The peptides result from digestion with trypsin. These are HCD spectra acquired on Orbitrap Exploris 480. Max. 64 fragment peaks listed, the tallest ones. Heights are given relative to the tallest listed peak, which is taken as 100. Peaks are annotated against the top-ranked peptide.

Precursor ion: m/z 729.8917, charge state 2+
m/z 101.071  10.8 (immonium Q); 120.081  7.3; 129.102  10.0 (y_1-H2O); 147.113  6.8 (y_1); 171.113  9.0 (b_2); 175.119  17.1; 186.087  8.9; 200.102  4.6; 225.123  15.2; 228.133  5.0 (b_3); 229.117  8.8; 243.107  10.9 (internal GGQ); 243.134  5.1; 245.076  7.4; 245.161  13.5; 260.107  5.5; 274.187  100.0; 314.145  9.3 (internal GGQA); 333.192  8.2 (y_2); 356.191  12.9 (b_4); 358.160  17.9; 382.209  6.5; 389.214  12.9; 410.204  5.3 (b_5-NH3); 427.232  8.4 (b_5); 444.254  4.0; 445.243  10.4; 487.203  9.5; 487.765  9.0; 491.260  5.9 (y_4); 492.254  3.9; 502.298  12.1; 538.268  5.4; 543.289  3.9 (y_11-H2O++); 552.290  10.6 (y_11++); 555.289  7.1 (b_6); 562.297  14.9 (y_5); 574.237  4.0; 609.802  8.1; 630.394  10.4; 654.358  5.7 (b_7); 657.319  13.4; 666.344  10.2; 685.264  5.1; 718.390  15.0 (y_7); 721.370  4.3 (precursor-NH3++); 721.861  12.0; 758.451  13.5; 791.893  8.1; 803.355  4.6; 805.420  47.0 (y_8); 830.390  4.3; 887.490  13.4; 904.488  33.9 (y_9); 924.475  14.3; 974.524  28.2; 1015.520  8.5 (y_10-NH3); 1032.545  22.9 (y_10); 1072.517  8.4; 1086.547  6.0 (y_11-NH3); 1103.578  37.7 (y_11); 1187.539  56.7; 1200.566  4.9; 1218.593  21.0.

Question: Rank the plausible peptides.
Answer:
  LGGQAQVSGVAGTWK (0.99)

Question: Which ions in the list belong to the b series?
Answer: b2, b3, b4, b5, b6 and b7.